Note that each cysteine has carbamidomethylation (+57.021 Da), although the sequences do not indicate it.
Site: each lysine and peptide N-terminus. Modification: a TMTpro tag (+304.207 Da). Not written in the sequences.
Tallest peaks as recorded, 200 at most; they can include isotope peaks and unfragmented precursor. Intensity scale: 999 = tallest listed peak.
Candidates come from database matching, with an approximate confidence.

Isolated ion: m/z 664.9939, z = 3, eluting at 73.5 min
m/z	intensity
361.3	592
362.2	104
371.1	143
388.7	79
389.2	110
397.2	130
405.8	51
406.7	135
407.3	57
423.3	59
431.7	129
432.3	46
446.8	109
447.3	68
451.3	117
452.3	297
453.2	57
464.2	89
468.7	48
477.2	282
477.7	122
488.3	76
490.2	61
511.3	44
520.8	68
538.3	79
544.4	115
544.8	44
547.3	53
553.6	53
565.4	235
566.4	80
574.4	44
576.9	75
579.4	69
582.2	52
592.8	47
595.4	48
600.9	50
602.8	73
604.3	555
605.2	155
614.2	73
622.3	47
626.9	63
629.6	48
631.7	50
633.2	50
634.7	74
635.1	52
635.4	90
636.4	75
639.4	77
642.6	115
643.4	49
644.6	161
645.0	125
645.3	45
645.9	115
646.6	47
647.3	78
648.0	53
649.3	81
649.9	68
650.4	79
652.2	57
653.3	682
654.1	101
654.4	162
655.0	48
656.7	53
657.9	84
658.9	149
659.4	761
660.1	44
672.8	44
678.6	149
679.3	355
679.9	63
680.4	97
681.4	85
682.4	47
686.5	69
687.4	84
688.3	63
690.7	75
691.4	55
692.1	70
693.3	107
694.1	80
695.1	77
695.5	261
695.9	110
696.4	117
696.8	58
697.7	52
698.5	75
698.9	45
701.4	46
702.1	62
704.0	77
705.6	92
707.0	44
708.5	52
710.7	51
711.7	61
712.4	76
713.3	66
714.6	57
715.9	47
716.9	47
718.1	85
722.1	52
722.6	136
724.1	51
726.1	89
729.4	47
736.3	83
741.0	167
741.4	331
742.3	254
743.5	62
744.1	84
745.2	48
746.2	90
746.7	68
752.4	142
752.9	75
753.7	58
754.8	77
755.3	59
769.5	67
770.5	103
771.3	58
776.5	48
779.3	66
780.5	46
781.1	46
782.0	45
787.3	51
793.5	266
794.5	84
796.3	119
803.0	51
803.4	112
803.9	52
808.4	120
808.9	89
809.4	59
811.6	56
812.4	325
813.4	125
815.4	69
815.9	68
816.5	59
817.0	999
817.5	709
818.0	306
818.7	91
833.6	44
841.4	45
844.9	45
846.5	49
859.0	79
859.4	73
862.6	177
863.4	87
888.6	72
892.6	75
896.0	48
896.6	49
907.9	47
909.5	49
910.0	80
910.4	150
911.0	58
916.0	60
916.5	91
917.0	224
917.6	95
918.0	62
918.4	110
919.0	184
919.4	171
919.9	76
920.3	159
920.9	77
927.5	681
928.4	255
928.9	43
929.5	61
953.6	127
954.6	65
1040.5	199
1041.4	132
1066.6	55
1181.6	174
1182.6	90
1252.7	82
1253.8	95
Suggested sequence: FINNCLDAHNEWR
Confidence: 99%
Other candidates: none in contention
Modifications: only the fixed ones
Monoisotopic mass: 1991.9597 Da
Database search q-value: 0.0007
Neutral mass: 1991.960 Da
Order not fixed by the main ion series: W12-R13
Identified fragments: 361.3 y2 +WR | 604.3 y4 +NE | 741.4 y5 +H | 812.4 y6 +A | 406.7 y6^2 | 927.5 y7 +D | 464.2 y7^2 | 1040.5 y8 +L | 657.9 y10^2 +NC | 452.3 b1 +F | 565.4 b2 +I | 679.3 b3 +N | 793.5 b4 +N | 953.6 b5 +C | 1066.6 b6 +L | 1181.6 b7 +D | 1252.7 b8 +A | 695.5 b9^2 +H | 752.4 b10^2 +N | 817.0 b11^2 +E | 362.2 y2+i | 453.2 b1+i | 566.4 b2+i | 605.2 y4+i | 794.5 b4+i | 813.4 y6+i | 928.4 y7+i | 954.6 b5+i | 1041.4 y8+i | 1182.6 b7+i

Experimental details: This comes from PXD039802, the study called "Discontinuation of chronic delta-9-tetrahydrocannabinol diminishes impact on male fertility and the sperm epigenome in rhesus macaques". Biological source: Macaca mulatta. Sample details: run type: fraction series; material: seminal fluid; mixed conditions: pre-THC, moderate THC, heavy THC and post-discontinuation samples plus pooled reference. Digest: trypsin. Source instrument: Orbitrap Fusion. Low-resolution MS/MS; allow 0.5 m/z on fragment masses.